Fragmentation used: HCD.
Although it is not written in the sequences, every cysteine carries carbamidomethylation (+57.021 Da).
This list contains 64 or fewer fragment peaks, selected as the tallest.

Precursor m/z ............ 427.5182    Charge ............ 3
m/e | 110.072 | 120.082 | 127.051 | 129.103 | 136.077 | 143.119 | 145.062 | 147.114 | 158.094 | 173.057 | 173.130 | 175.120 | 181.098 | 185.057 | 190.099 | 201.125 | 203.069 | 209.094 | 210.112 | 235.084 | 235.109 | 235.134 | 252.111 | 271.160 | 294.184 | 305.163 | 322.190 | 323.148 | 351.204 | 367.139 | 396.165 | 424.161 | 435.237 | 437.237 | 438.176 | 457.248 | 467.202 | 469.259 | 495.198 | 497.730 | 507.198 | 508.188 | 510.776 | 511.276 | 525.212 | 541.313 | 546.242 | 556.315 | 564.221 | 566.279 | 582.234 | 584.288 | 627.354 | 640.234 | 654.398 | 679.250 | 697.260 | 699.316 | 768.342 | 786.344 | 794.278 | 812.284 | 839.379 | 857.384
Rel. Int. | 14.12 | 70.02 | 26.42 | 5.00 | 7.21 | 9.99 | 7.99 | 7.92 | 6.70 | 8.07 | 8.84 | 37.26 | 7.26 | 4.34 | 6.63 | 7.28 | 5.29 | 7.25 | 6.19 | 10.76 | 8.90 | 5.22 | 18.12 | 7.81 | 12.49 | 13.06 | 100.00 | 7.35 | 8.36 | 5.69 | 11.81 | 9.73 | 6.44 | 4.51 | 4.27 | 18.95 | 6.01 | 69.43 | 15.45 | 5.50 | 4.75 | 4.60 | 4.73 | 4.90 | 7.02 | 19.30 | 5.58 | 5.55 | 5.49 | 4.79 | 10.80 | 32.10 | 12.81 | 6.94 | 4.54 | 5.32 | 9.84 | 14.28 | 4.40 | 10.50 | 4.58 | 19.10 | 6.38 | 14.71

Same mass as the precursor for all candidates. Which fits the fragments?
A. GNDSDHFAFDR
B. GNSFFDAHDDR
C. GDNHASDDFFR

Which one? C, GDNHASDDFFR.

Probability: 0.99
Matched peaks: 175.120 is y1 | 322.190 is y2 | 469.259 is y3 | 235.134 is y3 2+ | 584.288 is y4 | 699.316 is y5 | 786.344 is y6 | 857.384 is y7 | 497.730 is y8 2+ | 173.057 is b2 | 424.161 is b4 | 495.198 is b5 | 582.234 is b6 | 697.260 is b7 | 812.284 is b8 | 158.094 is y1-NH3 | 305.163 is y2-NH3 | 566.279 is y4-H2O | 768.342 is y6-H2O | 839.379 is y7-H2O | 564.221 is b6-H2O | 679.250 is b7-H2O | 794.278 is b8-H2O | 145.062 is a2 | 396.165 is a4 | 467.202 is a5 | 185.057 is SD-H2O internal | 203.069 is SD internal | 252.111 is NH internal | 323.148 is NHA internal | 367.139 is DNH internal | 438.176 is DNHA internal | 110.072 is imm H | 120.082 is imm F